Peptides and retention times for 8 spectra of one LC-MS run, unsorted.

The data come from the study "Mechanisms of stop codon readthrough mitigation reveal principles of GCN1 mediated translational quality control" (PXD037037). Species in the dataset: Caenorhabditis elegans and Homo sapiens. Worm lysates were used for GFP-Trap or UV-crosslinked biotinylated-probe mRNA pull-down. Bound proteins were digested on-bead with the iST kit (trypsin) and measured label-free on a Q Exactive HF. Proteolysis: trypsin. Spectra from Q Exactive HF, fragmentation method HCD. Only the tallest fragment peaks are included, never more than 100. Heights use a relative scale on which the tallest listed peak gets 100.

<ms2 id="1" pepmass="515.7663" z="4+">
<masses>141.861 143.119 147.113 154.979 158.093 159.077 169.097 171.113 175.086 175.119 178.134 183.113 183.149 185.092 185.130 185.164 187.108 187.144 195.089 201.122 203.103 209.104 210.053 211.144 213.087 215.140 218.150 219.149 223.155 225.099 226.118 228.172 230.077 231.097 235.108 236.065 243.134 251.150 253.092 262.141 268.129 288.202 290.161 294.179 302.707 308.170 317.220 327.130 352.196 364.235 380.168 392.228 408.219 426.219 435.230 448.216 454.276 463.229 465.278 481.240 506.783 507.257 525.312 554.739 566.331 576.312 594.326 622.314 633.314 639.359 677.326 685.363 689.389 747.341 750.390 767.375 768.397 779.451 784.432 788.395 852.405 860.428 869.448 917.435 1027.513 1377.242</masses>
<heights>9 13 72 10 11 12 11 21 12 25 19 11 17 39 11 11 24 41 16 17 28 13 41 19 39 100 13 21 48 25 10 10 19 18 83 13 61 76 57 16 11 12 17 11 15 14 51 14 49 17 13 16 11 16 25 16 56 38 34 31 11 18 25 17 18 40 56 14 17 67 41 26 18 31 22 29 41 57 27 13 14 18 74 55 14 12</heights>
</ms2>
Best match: IETIHLPDNGTTENAHGLK (0.98)
Matched peaks: y1 = 147.113, y3 = 317.220, y4 = 454.276, y5 = 525.312, y6 = 639.359, y7 = 768.397, y8 = 869.448, y8^2+ = 435.230, y10 = 1027.513, y13^2+ = 677.326, b2 = 243.134, b5 = 594.326, y7-H2O = 750.390, y8-H2O^2+ = 426.219, b5-H2O = 576.312, b6-H2O = 689.389, a2 = 215.140, a5 = 566.331, int. HGL = 308.170, int. PDN = 327.130, int. TIH = 352.196, int. IHL = 364.235, int. NAHG = 380.168, int. HLPD = 463.229, int. ETIH = 481.240
Recorded at 78.5 min

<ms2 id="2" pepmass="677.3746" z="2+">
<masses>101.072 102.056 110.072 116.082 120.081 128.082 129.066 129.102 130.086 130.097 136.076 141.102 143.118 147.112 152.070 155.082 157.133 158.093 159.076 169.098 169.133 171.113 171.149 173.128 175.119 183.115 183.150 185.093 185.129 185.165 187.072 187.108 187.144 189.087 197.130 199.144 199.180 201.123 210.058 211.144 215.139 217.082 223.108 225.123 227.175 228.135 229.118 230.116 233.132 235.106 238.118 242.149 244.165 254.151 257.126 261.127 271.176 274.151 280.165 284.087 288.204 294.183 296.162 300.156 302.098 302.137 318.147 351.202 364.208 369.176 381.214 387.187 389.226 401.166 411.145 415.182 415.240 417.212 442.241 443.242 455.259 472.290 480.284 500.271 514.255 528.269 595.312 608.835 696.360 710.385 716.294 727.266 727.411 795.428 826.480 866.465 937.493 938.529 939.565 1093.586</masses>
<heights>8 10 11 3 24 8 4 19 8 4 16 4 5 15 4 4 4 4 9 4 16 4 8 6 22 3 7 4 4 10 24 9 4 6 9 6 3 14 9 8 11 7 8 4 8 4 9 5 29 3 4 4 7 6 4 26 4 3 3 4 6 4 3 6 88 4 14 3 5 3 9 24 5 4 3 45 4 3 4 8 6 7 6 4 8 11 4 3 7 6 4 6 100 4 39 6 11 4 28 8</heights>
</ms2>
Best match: DADIIVPSAPSLR (0.99)
Matched peaks: y1 = 175.119, y2 = 288.204, y4 = 472.290, y7 = 727.411, y7^2+ = 364.208, y8 = 826.480, y9 = 939.565, b2 = 187.072, b3 = 302.098, b4 = 415.182, b5 = 528.269, y1-NH3 = 158.093, y2-NH3 = 271.176, y4-NH3 = 455.259, y7-NH3 = 710.385, b3-H2O = 284.087, a2 = 159.076, a4 = 387.187, a5 = 500.271, int. AP-CO = 141.102, int. AP = 169.098, int. VP-CO = 169.133, int. SL-CO = 173.128, int. SL-H2O = 183.115, int. PS = 185.093, int. VP = 197.130, int. II-CO = 199.180, int. SL = 201.123, int. II = 227.175, int. DI = 229.118, int. ADI = 300.156
Recorded at 118.5 min

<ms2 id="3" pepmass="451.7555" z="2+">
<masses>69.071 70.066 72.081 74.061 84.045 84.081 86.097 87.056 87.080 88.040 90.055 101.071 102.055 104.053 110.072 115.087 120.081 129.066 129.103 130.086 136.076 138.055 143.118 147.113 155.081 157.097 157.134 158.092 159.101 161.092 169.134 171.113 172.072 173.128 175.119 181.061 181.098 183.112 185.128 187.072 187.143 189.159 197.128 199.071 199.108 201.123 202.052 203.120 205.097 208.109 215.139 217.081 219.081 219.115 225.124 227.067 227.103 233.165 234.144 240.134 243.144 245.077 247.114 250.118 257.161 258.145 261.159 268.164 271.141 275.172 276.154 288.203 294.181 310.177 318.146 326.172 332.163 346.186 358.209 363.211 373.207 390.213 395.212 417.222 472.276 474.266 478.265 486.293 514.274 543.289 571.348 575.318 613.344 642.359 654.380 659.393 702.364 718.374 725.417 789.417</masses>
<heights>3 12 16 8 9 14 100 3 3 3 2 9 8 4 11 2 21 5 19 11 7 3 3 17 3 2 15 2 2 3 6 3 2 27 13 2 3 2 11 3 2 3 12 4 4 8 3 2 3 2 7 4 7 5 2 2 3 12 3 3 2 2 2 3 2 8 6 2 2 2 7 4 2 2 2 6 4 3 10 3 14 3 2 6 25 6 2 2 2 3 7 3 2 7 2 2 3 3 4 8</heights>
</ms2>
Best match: IAM(ox)VPVEK (0.99)
Matched peaks: y1 = 147.113, y2 = 276.154, y4 = 472.276, y5 = 571.348, y6 = 718.374, y7 = 789.417, y7^2+ = 395.212, b2 = 185.128, b3 = 332.163, y1-H2O = 129.103, y1-NH3 = 130.086, y2-H2O = 258.145, y6-CH4SO = 654.380, y7-CH4SO = 725.417, y7-CH4SO^2+ = 363.211, b3-CH4SO = 268.164, a2 = 157.134, int. AM(ox)V = 318.146, int. PVE = 326.172, imm. P = 70.066, imm. V = 72.081, imm. E-H2O = 84.045, imm. K-NH3 = 84.081, imm. L/I = 86.097, imm. E = 102.055, imm. M = 104.053
Recorded at 44.1 min

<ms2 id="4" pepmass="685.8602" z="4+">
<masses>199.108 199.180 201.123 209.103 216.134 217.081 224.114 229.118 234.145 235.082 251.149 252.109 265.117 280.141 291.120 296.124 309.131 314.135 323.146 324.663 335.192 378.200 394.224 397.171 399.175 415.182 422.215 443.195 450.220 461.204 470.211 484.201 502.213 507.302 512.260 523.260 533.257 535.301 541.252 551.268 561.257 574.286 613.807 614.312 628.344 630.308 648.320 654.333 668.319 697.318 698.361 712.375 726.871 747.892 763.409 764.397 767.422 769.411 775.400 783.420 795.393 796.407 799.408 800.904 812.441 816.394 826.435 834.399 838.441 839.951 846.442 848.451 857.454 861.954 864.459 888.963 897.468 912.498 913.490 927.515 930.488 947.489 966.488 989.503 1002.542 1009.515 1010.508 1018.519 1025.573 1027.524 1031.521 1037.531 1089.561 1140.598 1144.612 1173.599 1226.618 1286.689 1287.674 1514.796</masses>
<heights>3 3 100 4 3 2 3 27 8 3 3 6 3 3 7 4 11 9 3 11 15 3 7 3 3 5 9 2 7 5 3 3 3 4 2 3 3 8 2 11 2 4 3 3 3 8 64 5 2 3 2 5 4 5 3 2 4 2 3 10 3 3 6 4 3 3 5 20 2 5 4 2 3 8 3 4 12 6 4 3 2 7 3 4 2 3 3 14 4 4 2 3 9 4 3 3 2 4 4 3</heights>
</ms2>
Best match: DLIGNHLTYLLFNHAAIWPTDTSK (0.99)
Matched peaks: y2 = 234.145, y3 = 335.192, y4 = 450.220, y5 = 551.268, y6 = 648.320, y6^2+ = 324.663, y7 = 834.399, y8 = 947.489, y9 = 1018.519, y10 = 1089.561, y11 = 1226.618, y11^2+ = 613.807, y14^2+ = 800.904, y15^2+ = 857.454, y17^2+ = 989.503, b2 = 229.118, b7 = 763.409, b8 = 864.459, b9 = 1027.524, b10 = 1140.598, b13 = 1514.796, b14^2+ = 826.435, b15^2+ = 861.954, b16^2+ = 897.468, b18^3+ = 698.361, b20^3+ = 764.397, y2-H2O = 216.134, y5-H2O = 533.257, y6-H2O = 630.308, y7-H2O = 816.394, y15-H2O^2+ = 848.451, y18-NH3^2+ = 1037.531, b8-H2O = 846.442, b9-H2O = 1009.515, b9-NH3 = 1010.508, b16-NH3^2+ = 888.963, a2 = 201.123, int. PT = 199.108, int. HA = 209.103, int. TD = 217.081, int. NH-CO = 224.114, int. HL = 251.149, int. NH = 252.109, int. TY = 265.117, int. HAA = 280.141, int. PTD-H2O = 296.124, int. GNH = 309.131, int. PTD = 314.135, int. NHA = 323.146, int. LTY = 378.200, int. FNH = 399.175, int. PTDT = 415.182, int. IGNH = 422.215, int. FNHA = 470.211, int. PTDTS = 502.213, int. LFNH = 512.260, y11^2+ isotope = 614.312
Recorded at 142.7 min

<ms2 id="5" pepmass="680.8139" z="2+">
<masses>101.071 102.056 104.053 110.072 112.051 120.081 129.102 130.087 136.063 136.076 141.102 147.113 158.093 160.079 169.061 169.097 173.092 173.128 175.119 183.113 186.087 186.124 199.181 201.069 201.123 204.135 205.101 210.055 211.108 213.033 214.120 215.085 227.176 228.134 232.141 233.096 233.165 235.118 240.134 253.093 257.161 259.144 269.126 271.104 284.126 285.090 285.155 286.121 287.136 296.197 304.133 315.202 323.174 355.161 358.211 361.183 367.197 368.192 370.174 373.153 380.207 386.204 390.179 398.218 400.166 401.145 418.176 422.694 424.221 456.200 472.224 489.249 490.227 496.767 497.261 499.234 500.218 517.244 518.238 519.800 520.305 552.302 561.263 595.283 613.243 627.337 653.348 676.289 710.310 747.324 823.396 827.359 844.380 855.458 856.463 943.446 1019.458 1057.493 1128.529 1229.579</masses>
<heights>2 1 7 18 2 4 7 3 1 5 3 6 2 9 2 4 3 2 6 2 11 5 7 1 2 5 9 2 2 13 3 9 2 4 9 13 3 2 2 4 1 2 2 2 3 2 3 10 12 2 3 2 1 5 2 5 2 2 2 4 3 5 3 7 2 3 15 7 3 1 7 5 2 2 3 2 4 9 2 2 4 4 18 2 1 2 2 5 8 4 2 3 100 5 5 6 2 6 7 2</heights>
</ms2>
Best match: MTANVPADAEEGR (0.99)
Matched peaks: y1 = 175.119, y2 = 232.141, y3 = 361.183, y4 = 490.227, y5 = 561.263, y6 = 676.289, y7 = 747.324, y8 = 844.380, y8^2+ = 422.694, y9 = 943.446, y9^2+ = 472.224, y10 = 1057.493, y11 = 1128.529, y12 = 1229.579, b2 = 233.096, b3 = 304.133, b4 = 418.176, b5 = 517.244, y1-NH3 = 158.093, y8-NH3 = 827.359, b2-H2O = 215.085, b3-H2O = 286.121, b4-H2O = 400.166, b4-NH3 = 401.145, b5-H2O = 499.234, b5-NH3 = 500.218, a2 = 205.101, a4 = 390.179, a5 = 489.249, int. PA-CO = 141.102, int. PA = 169.097, int. TA = 173.092, int. AN = 186.087, int. NV-CO = 186.124, int. NV = 214.120, int. TAN-H2O = 269.126, int. PAD = 284.126, int. ANV = 285.155, int. TAN = 287.136, int. PADA = 355.161, int. TANV = 386.204, int. PADAEE = 613.243, imm. E = 102.056, imm. M = 104.053
Recorded at 48.4 min

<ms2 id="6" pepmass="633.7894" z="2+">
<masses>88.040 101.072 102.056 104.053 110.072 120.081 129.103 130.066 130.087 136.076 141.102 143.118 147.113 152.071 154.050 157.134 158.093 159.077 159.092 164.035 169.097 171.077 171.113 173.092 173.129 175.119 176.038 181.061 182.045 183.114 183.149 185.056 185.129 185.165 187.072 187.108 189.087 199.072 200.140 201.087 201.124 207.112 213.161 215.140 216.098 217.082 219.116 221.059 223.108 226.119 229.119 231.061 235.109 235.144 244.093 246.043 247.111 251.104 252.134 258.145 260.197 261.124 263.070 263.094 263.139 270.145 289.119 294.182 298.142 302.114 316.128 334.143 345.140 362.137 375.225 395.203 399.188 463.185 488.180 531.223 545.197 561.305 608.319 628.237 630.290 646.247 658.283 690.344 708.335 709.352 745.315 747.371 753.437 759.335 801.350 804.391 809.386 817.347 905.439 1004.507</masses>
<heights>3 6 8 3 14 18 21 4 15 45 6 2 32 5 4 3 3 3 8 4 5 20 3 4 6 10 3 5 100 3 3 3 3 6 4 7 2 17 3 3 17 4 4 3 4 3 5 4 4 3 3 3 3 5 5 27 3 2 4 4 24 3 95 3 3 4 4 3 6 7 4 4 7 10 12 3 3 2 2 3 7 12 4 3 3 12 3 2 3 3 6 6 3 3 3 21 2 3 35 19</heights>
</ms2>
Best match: DM(ox)VTGGEWDIK (0.99)
Matched peaks: y1 = 147.113, y2 = 260.197, y3 = 375.225, y4 = 561.305, y5 = 690.344, y6 = 747.371, y7 = 804.391, y8 = 905.439, y9 = 1004.507, b2 = 263.070, b3 = 362.137, b4 = 463.185, y1-H2O = 129.103, y1-NH3 = 130.087, b2-CH4SO = 199.072, b3-CH4SO = 298.142, b4-CH4SO = 399.188, a1 = 88.040, a3 = 334.143, int. TGG = 216.098, int. GGE = 244.093, int. VTG = 258.145, int. TGGE = 345.140, int. GEWD = 488.180, imm. E = 102.056, imm. M = 104.053, imm. W = 159.092
Recorded at 81.8 min

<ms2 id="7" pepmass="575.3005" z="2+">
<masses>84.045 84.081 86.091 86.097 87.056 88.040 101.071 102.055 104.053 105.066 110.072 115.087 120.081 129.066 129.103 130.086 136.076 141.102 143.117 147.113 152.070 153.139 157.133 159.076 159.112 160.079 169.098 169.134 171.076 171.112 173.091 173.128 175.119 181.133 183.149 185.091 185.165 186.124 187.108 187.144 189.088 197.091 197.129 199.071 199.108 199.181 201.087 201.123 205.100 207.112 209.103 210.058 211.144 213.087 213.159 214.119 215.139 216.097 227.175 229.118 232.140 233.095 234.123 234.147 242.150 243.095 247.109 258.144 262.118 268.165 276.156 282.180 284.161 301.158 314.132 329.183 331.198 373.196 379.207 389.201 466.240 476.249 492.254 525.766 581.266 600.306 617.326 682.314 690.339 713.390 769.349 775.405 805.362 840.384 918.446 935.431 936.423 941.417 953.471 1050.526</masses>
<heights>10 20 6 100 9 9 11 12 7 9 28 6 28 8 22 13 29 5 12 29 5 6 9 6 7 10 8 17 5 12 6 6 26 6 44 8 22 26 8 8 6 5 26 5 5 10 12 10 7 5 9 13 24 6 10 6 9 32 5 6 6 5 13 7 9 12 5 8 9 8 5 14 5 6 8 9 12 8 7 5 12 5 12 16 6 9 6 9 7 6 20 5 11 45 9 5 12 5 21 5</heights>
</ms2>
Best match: VPIASTDFSGR (0.99)
Matched peaks: y1 = 175.119, y2 = 232.140, y4 = 466.240, y5 = 581.266, y6 = 682.314, y7 = 769.349, y8 = 840.384, y9 = 953.471, y10 = 1050.526, y10^2+ = 525.766, b2 = 197.129, b9 = 918.446, y3-H2O = 301.158, a2 = 169.134, int. PIA = 282.180, imm. L/I = 86.097, imm. D = 88.040, imm. F = 120.081
Recorded at 70.8 min

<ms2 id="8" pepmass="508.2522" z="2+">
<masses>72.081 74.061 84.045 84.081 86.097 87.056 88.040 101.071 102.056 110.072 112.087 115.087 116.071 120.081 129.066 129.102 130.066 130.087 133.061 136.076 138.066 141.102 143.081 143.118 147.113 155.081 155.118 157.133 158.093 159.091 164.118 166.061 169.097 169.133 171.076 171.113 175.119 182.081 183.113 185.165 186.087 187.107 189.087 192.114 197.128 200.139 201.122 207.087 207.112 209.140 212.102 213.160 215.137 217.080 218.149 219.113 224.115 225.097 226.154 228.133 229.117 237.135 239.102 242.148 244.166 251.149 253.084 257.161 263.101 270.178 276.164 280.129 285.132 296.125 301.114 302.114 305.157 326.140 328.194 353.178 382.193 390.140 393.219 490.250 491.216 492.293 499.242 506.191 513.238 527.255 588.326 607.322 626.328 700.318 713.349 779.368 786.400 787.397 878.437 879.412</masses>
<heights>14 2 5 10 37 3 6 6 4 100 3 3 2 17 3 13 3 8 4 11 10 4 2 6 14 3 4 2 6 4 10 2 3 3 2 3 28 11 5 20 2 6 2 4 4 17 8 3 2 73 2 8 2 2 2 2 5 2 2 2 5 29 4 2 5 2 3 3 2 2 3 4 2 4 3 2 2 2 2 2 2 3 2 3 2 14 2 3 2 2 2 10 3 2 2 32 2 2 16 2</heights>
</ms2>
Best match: HVGDDFAVR (0.99)
Matched peaks: y1 = 175.119, y4 = 492.293, y5 = 607.322, y7 = 779.368, y8 = 878.437, b2 = 237.135, y1-NH3 = 158.093, y2-NH3 = 257.161, y3-NH3 = 328.194, a2 = 209.140, prec-H2O^2+ = 499.242, int. AV-CO = 143.118, int. AV = 171.113, int. FA = 219.113, int. DF = 263.101, imm. V = 72.081, imm. D = 88.040, imm. H = 110.072, imm. R-NH3 = 112.087, imm. F = 120.081
Recorded at 41.8 min